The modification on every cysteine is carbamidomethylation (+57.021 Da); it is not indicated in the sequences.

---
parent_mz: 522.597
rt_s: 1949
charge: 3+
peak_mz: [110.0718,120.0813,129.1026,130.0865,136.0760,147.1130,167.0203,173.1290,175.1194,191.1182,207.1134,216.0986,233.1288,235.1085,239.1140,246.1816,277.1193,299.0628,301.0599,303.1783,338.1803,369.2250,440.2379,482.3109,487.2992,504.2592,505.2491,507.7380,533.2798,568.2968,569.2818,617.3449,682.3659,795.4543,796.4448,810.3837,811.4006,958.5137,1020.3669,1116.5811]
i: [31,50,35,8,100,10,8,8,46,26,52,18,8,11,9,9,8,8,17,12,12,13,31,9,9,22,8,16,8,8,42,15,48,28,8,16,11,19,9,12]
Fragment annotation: 175.1194: y1 | 303.1783: y2 | 440.2379: y3 | 569.2818: y4 | 682.3659: y5 | 795.4543: y6 | 958.5137: y7 | 191.1182: a2 | 207.1134: internal FS-CO | 216.0986: internal SQ | 235.1085: internal FS | 110.0718: imm H | 120.0813: imm F | 136.0760: imm Y
Peptide call: AFSQSSYLIQ(+0.98)HQR (very strong)
Modified residues: deamidation on Q10 | Chemical formula: C69H104N20O22 | Theoretical neutral mass: 1564.7634 Da | Intensity explained: 63% | Bond coverage: 7 of 12 | From protein: Endothelial zinc finger protein induced by tumor necrosis factor alpha (ZNF71, Q9NQZ8) | Location: 334-346 | Species: Homo sapiens | Precursor neutral mass: 1564.769 Da

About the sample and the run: Material from Homo sapiens was analysed. Cleaved with trypsin. Fragmentation technique: HCD.